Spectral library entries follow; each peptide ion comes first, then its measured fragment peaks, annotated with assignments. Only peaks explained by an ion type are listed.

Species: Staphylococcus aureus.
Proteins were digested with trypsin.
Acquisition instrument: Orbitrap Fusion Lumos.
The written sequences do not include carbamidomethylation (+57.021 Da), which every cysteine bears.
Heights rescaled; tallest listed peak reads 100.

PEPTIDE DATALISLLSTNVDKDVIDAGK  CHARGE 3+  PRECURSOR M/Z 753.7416
129.102 11 y1-H2O
147.112 13 y1
159.076 12 a2
187.071 13 b2
201.122 13 IS internal
204.134 12 y2
229.118 10 ID internal
270.108 16 b3-H2O
275.172 19 y3
288.118 8 b3
296.197 10 LIS-H2O internal
314.207 8 LIS internal
328.186 9 DVI internal
341.145 33 b4-H2O
359.155 14 b4
390.198 19 y4
472.242 14 b5
960.504 18 y9
1059.578 12 y10
1274.660 22 y12
1361.679 100 y13
1474.760 25 y14
1674.890 78 y16
1787.959 56 y17
Confidence in the match: high

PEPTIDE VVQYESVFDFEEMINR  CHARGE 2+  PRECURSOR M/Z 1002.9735
171.149 13 a2
199.144 12 b2
228.134 10 VQ internal
327.202 37 b3
938.428 47 y7
1053.462 36 y8
1200.536 100 y9
1299.606 33 y10
1386.618 57 y11
1515.671 82 y12
1678.728 41 y13
Confidence in the match: high

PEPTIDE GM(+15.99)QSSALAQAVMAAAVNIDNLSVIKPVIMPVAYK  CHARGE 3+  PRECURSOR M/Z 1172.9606
129.102 8 y1-H2O
205.064 8 b2
271.140 7 AQA internal
310.176 10 y2
310.212 7 PVI internal
313.186 8 LAQ internal
333.122 11 b3
381.212 14 y3
384.224 8 ALAQ internal
420.154 9 b4
441.256 7 PVIM internal
560.215 6 b6-H2O
577.335 62 y5
691.310 8 b7
708.373 17 y6
762.348 11 b8
821.452 8 y7
961.436 7 b10
1007.563 7 y18++
1017.580 100 y9
1057.102 8 y19++
1128.135 7 y21++
1145.676 42 y10
1258.762 23 y11
1357.829 11 y12
1444.854 34 y13
1557.945 10 y14
1671.997 13 y15
1787.015 23 y16
2457.368 17 y23
Confidence in the match: high